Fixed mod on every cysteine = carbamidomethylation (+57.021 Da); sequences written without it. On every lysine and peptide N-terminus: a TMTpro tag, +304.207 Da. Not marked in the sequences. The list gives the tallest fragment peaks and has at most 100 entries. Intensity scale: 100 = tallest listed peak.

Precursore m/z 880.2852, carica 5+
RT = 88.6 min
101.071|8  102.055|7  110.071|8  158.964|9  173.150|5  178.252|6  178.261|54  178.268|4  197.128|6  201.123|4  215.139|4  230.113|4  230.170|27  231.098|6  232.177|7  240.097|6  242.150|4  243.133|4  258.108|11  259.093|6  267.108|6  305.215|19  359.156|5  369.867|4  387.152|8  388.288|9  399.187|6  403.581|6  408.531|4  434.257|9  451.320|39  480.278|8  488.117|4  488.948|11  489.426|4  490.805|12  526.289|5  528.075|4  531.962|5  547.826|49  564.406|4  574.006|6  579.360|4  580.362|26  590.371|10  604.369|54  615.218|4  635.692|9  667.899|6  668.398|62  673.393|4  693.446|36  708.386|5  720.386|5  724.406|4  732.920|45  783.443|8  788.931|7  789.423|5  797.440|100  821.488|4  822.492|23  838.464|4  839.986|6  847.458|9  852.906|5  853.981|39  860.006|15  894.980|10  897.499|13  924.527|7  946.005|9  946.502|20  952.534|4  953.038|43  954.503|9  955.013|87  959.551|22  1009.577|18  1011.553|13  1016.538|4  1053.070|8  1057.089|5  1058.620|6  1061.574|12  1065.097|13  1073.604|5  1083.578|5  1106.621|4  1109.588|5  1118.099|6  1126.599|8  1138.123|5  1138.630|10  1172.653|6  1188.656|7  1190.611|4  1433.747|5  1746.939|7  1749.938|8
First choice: ENKNLQEEISDLTEQLGEGGKNVHELEK
Estimated confidence: confident, 99%
Mods: only the fixed ones; Formula: C165[13C]28H318N42[15N]8O64; Mass error: +0.6 ppm; Bonds covered: 24 of 27; Source protein: Myosin-6 (Myh6, Q02566); Species: Mus musculus; Measured neutral mass: 4396.390 Da
Peak annotations: 451.320: y1; 580.362: y2; 693.446: y3; 822.492: y4; 959.551: y5; 480.278: y5 2+; 1058.620: y6; 1172.653: y7; 860.006: y10 2+; 924.527: y11 2+; 953.038: y12 2+; 635.692: y12 3+; 1009.577: y13 2+; 673.393: y13 3+; 1073.604: y14 2+; 1138.123: y15 2+; 1188.656: y16 2+; 434.257: b1; 490.805: b3 2+; 547.826: b4 2+; 604.369: b5 2+; 668.398: b6 2+; 732.920: b7 2+; 797.440: b8 2+; 853.981: b9 2+; 897.499: b10 2+; 955.013: b11 2+; 1011.553: b12 2+; 1126.599: b14 2+; 1065.097: y14-NH3 2+; 724.406: b7-NH3 2+; 788.931: b8-NH3 2+; 946.005: b11-H2O 2+; 946.502: b11-NH3 2+; 1053.070: b13-H2O 2+; 197.128: internal LT-H2O; 201.123: internal IS; 215.139: internal LT; 230.113: internal QE-CO; 231.098: internal TE; 240.097: internal QE-H2O; 242.150: internal LQ; 243.133: internal EI; 258.108: internal QE; 259.093: internal EE; 267.108: internal HE; 359.156: internal TEQ; 387.152: internal QEE; 101.071: imm Q; 102.055: imm E; 110.071: imm H; 305.215: whole tag; 1138.630: y15 2+ isotope

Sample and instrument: Sample from Mus musculus. Conditions of this sample: material: heart. Cleavage enzyme: trypsin. Instrument: Orbitrap Fusion Lumos, HCD.